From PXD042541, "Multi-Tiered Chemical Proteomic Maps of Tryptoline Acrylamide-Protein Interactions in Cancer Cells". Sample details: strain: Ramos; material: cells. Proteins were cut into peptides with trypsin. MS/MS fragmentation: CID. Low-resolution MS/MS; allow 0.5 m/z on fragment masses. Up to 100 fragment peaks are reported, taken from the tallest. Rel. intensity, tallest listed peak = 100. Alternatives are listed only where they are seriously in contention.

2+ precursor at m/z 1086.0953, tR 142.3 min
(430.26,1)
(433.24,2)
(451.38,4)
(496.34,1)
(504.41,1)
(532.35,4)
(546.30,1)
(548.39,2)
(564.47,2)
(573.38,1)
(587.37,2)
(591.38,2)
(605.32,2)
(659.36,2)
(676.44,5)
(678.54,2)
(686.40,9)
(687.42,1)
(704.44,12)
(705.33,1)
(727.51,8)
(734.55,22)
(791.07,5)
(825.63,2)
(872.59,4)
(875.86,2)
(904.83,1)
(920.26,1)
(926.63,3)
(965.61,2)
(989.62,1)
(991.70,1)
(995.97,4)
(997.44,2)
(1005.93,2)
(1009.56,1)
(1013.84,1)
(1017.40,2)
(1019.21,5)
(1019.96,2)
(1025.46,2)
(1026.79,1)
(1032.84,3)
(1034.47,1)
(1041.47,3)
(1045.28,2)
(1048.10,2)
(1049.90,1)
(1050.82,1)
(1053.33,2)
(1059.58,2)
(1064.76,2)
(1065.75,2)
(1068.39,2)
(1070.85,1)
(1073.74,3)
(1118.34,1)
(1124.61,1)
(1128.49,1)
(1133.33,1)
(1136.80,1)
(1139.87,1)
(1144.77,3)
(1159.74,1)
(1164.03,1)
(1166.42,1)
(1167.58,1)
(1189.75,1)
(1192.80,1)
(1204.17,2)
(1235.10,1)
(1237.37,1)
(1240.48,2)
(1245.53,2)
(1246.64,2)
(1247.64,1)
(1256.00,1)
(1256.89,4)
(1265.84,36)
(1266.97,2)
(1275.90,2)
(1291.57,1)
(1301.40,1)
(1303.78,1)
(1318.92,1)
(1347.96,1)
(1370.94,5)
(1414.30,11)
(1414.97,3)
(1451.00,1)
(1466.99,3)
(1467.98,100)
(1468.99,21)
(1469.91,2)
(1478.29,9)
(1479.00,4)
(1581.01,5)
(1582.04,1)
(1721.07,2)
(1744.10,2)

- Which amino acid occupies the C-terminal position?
  Residue: lysine (K).

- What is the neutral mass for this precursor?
  Computed: 2170.176 Da. Method: (m/z − 1.00728) × 2.

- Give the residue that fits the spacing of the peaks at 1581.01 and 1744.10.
  The peaks are 163.09 apart, matching tyrosine (Y) with residue mass 163.06.

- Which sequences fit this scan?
  VGDGVYLPPEAFTFNIK[TMTpro]
How sure: 99%

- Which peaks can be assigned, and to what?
  y10 (1467.98) | y10++ (734.55) | y10 M+1 (1468.99) | b7 (704.44) | b7-H2O (686.40) | y11 (1581.01) | y11++ (791.07) | a7 (676.44) | y9 (1370.94) | y8-NH3 (1256.89) | y1 (451.38) | y12++ (872.59) | y6 (1073.74) | y7 (1144.77) | y5 (926.63) | y12 (1744.10) | y3 (678.54) | b7 M+1 (705.33) | y11 M+1 (1582.04) | b7-H2O M+1 (687.42)

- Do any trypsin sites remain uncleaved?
  No missed sites.

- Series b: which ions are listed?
  b7.

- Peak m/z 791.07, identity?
  m/z 791.07 is assigned as y11++, that is, the last 11 residues (LPPEAFTFNIK), charge 2+.